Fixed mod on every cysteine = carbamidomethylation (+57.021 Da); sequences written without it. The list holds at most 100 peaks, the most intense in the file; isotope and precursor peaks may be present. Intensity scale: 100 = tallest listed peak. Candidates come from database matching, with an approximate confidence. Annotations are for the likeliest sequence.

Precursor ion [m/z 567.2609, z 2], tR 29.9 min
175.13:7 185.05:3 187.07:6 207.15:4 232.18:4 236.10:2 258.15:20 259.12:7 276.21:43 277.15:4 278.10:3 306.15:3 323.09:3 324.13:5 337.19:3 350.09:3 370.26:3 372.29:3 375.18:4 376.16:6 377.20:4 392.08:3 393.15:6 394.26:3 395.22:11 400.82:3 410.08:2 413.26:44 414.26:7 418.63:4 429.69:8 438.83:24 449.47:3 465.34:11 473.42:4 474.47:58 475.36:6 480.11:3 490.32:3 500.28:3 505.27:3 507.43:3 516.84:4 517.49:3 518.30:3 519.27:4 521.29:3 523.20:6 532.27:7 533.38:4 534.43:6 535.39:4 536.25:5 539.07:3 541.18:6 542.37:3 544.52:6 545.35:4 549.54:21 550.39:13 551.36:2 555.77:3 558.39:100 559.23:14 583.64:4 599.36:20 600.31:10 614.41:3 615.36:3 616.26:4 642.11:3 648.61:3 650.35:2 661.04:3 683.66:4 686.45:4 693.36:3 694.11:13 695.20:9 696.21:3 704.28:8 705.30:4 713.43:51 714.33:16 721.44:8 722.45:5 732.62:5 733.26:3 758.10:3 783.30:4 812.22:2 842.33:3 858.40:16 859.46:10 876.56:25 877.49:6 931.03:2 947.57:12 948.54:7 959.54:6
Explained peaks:
558.39,precursor-18^2
474.47,y7^2
713.43,y5
413.26,y3
276.21,y2
876.56,y6
438.83,y6^2
599.36,y4
258.15,b3
858.40,b7
714.33,y5 iso1
947.57,y7
465.34,y7-18^2
395.22,y3-18
600.31,y4 iso1
704.28,b6-17
721.44,b6
414.26,y3 iso1
948.54,y7 iso1
175.13,y1
187.07,b2
877.49,y6 iso1
959.54,b8
722.45,b6 iso1
705.30,b6-17 iso1
First choice: GEAYNWHTR
Conf.: 0.99
Mods: none; Precursor neutral mass: 1132.507 Da; Order taken from the database: G1-E2

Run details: Organism of origin: Cutibacterium granulosum DSM 20700. Digested with trypsin. Recorded with CID fragmentation (instrument: Orbitrap Fusion Lumos). Fragment masses are of low resolution, good to about 0.5 m/z.